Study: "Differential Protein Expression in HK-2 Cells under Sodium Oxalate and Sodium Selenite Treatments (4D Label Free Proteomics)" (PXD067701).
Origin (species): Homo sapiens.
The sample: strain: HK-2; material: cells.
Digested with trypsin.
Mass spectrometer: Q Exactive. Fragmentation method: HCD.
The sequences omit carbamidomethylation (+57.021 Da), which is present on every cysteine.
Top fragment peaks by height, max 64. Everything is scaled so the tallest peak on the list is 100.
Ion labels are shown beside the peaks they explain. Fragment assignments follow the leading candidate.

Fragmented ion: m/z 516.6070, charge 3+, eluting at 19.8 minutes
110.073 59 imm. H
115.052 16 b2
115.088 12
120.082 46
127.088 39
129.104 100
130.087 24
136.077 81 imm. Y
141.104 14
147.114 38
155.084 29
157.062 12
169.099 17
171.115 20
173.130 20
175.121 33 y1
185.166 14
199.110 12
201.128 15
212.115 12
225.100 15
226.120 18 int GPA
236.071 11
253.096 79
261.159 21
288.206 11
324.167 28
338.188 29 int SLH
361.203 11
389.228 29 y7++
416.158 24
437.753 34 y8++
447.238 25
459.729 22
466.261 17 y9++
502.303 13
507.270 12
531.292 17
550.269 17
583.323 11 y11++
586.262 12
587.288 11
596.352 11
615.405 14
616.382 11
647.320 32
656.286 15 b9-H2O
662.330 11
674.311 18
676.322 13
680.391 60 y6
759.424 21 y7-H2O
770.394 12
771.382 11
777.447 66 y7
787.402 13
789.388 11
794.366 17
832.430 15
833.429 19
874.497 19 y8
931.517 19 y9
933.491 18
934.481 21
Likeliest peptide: GGGGGPAYGPPPSLHAR (moderate)